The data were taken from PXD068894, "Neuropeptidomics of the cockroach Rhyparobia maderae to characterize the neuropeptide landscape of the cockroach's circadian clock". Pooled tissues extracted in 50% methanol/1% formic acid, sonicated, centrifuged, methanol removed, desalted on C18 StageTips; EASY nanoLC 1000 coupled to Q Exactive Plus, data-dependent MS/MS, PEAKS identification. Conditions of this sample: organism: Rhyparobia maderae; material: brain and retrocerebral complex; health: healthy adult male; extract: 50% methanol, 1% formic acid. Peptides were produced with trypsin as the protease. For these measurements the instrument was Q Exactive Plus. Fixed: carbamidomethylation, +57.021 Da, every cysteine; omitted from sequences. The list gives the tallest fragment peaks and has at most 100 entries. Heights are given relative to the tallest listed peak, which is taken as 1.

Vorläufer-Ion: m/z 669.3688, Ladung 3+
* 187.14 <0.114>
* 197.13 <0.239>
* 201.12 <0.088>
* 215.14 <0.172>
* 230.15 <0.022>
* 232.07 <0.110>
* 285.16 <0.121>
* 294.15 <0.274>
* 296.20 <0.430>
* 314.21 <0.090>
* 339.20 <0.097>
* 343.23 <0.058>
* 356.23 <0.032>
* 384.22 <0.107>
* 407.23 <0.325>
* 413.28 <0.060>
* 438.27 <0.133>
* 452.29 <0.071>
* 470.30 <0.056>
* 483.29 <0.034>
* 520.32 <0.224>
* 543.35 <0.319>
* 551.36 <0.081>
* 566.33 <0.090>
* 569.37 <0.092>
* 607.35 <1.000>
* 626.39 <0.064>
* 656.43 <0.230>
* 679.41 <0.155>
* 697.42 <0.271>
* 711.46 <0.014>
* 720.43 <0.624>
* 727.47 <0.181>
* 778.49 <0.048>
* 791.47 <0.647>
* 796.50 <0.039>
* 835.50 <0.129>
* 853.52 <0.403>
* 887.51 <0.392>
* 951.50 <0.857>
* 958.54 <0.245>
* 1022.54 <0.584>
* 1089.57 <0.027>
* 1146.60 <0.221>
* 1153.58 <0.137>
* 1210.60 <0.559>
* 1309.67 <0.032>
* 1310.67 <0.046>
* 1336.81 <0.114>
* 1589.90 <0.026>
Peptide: ITVVGVGAVGMACAISILM[+15.9949]K
Confidence in the match: 0.99
PTMs: oxidation on M19
Chemical formula: C87H156N22O25S3
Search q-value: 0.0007
Residues whose order the peaks leave open: I1-T2, M19-K20
Peaks accounted for:
607.35 → y5
951.50 → y8
791.47 → y7
720.43 → y6
1022.54 → y9
1210.60 → y11
296.20 → b3-H2O
853.52 → b10
887.51 → y8-CH4SO
407.23 → y3
543.35 → y5-CH4SO
294.15 → y2
697.42 → b8
958.54 → y9-CH4SO
197.13 → b2-H2O
656.43 → y6-CH4SO
520.32 → y4
1146.60 → y11-CH4SO
727.47 → y7-CH4SO
215.14 → b2
679.41 → b8-H2O
1153.58 → y10
835.50 → b10-H2O
285.16 → int(GVGA)
187.14 → a2
232.07 → int(AC)
569.37 → b6
314.21 → b3
201.12 → int(TV)
551.36 → b6-H2O
452.29 → b5-H2O
626.39 → b7
413.28 → b4
343.23 → y3-CH4SO
470.30 → b5
778.49 → b9-H2O
1310.67 → y12 13C
796.50 → b9
1309.67 → y12
1089.57 → y10-CH4SO
230.15 → y2-CH4SO